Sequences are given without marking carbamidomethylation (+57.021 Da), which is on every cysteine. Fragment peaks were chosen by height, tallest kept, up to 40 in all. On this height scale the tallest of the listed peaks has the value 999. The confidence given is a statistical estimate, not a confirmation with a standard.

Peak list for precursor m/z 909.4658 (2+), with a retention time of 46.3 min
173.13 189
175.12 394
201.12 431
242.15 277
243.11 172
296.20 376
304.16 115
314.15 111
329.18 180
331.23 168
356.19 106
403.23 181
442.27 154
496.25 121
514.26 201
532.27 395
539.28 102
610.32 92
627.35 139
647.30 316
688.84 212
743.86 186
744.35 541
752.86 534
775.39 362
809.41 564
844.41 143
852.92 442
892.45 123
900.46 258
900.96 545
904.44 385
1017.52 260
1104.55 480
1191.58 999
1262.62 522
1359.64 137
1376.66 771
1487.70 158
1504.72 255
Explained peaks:
175.12: y1 +R
304.16: y2 +E
403.23: y3 +V
532.27: y4 +E
647.30: y5 +D
775.39: y6 +K
904.44: y7 +E
1017.52: y8 +L
1104.55: y9 +S
1191.58: y10 +S
1262.62: y11 +A
1376.66: y12 +N
688.84: y12++
1504.72: y13 +Q
752.86: y13++
809.41: y14++ +I
852.92: y15++ +S
201.12: b2 +IS
442.27: b4 +IQ
627.35: b6 +NA
514.26: y4-H2O
1359.64: y12-NH3
1487.70: y13-NH3
743.86: y13-H2O++
744.35: y13-NH3++
844.41: y15-NH3++
296.20: b3-H2O
539.28: b5-NH3
610.32: b6-NH3
173.13: a2
900.46: precursor-H2O++
900.96: precursor-NH3++
242.15: int IQ
243.11: int QN
314.15: int QNA
329.18: int SIQ
356.19: int IQN
Top candidate: ISIQNASSLEKDEVER [firm, 99%]
Chemical formula: C75H128N22O30
Monoisotopic mass: 1816.9167 Da
Mass error: +0.2 ppm
Share of listed intensity explained: 97%
Protein match: Chaperone protein DnaK (dnaK, D1J774)
Location: 498-513
Organism: Ectocarpus siliculosus
Neutral mass: 1816.917 Da

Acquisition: Sample from Ectocarpus siliculosus. Experimental condition: strain: Ec32; material: histones from isolated nuclei; extract: acid-extracted histones, SDS-PAGE gel band, protease digest. The proteins underwent trypsin digestion. Spectra from Q Exactive HF-X, fragmentation method HCD.